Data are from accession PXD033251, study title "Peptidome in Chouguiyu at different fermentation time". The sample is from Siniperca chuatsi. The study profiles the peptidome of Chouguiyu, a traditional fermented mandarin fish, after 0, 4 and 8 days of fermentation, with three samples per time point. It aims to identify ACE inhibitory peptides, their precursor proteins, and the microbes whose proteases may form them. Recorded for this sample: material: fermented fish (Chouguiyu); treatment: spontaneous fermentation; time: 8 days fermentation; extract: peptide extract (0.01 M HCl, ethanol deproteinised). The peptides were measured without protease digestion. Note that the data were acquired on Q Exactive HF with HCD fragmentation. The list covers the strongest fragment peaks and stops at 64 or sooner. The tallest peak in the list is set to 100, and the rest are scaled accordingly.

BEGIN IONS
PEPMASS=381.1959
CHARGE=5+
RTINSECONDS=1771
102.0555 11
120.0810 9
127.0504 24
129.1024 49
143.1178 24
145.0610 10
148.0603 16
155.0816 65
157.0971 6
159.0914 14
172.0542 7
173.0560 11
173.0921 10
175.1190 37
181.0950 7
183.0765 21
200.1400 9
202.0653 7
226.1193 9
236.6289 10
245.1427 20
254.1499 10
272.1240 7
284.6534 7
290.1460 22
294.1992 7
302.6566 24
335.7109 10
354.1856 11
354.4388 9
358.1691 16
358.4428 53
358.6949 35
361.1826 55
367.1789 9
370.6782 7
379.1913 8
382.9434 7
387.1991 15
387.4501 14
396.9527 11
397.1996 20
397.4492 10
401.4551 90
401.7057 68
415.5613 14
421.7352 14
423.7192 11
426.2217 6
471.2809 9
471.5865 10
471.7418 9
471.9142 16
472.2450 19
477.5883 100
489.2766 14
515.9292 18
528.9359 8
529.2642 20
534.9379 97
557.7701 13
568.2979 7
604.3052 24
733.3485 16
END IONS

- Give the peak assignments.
  175.12 is y1, 290.15 is y2, 361.18 is y3, 181.10 is y3^2, 489.28 is y4, 245.14 is y4^2, 604.31 is y5, 302.66 is y5^2, 733.35 is y6, 367.18 is y6^2, 423.72 is y7^2, 415.56 is y10^3, 477.59 is y11^3, 515.93 is y12^3, 534.94 is y13^3, 471.74 is b8^2, 236.63 is y4-NH3^2, 358.17 is y6-H2O^2, 183.08 is b2-H2O, 102.06 is a1, 173.09 is a2, 129.10 is VG-CO internal, 145.06 is GD-CO internal, 157.10 is VG internal, 173.06 is GD internal, 200.14 is KA internal, 272.12 is VGD internal, 471.28 is WRK internal, 159.09 is immonium W

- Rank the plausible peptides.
  - EAVGDWRKNIEDKADR 99%